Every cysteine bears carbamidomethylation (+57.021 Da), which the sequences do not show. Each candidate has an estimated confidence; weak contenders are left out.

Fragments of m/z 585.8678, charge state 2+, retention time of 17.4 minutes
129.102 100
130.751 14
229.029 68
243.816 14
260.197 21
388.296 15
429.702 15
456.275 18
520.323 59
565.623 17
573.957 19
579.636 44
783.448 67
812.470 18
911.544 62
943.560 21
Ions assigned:
y2: 260.197
y3: 388.296
b8: 783.448
b9: 911.544
b9²⁺: 456.275
b10²⁺: 520.323
Likeliest peptide: KVAVRGGDKKL
Reliability: 0.90
Modified residues: none; Elemental formula: C51H95N17O14; Monoisotopic mass: 1169.7244 Da; Error: -2.9 ppm; Intensity explained: 42%; Organism: Homo sapiens; Residues whose order the peaks leave open: K1-D8

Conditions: Biological source: Homo sapiens. Experimental condition: material: frontal cortex; clinical group: Alzheimer's disease. Protease for the digest: Lys-N. Instrument: Orbitrap Eclipse, HCD.